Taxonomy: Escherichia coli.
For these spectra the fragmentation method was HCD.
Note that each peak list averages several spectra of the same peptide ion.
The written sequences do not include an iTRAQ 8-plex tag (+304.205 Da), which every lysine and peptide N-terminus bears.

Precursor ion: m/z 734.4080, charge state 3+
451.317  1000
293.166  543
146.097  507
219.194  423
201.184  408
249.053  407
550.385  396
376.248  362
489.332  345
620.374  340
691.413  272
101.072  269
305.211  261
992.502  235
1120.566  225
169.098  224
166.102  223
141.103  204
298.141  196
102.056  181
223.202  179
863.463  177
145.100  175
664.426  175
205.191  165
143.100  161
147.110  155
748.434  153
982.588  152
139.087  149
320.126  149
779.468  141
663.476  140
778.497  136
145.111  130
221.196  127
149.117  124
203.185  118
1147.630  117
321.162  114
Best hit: ALMAGN(deam)EQVGFDLVK
Certainty: 0.99
Cleavages seen: 13 of 14; Source protein: Deoxyribose-phosphate aldolase (deoC, P0A6L0); Residues: 109-123; Order taken from the database: G10-F11
Peak annotations: {"451.317": "y(1)", "550.385": "y(2)", "376.248": "b(1)", "489.332": "b(2)", "620.374": "b(3)", "691.413": "b(4)", "101.072": "Q immonium", "305.211": "tag ion", "992.502": "b(7)", "1120.566": "b(8)", "102.056": "E immonium", "863.463": "b(6)", "748.434": "b(5)", "982.588": "y(6)", "320.126": "int. GFD", "663.476": "y(3)", "778.497": "y(4)"}